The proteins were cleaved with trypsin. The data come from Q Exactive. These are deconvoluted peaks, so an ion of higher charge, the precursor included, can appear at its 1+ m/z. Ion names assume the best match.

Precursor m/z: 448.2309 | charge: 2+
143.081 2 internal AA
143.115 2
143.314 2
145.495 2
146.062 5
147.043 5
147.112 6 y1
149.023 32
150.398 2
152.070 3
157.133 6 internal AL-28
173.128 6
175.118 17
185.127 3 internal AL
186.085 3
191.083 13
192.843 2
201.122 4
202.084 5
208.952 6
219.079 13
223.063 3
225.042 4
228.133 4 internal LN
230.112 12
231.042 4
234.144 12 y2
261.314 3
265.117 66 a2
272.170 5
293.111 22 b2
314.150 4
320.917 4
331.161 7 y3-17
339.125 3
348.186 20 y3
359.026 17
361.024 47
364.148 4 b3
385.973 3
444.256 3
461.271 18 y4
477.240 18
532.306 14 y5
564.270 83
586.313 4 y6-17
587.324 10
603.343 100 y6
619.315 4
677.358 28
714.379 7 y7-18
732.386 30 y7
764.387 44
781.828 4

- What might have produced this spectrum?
  1) YEAALNSK 99%

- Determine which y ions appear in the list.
  y1, y2, y3, y4, y5, y6 and y7.